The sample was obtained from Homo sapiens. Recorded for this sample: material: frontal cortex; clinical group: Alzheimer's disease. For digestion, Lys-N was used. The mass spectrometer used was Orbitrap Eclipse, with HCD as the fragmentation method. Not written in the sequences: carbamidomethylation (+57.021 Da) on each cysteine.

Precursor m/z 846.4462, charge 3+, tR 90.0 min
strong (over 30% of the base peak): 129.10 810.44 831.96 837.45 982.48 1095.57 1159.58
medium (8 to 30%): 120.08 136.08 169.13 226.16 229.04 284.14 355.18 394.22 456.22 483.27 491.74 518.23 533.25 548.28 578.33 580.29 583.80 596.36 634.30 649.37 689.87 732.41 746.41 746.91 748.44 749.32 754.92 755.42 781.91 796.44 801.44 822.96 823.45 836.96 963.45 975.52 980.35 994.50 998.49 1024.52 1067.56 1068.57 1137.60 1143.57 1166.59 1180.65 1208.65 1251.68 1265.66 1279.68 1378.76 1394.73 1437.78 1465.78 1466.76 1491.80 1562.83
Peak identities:
1095.57: b12
1159.58: y10
982.48: b11
583.80: b13 2+
491.74: b11 2+
548.28: b12 2+
963.45: y8
1166.59: b13
518.23: b5
1378.76: b15
1265.66: b14
634.30: y5
580.29: y10 2+
1067.56: y21-NH3 2+
749.32: y6
533.25: y4
456.22: b10 2+
689.87: b15 2+
Proposed peptide: KNSGMPPGAAAIAVLPVTLDTPM(ox)NR
Match probability: 0.90
Mass error: +1.0 ppm
Explained intensity: 33%
Cleavages seen: 11 of 24
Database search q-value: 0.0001
From protein: Dihydropteridine reductase (QDPR, P09417)
Organism: Homo sapiens
Residues the ladder does not order: K1-M5, P6-A10, P16-V17, T18-L19, P22-R25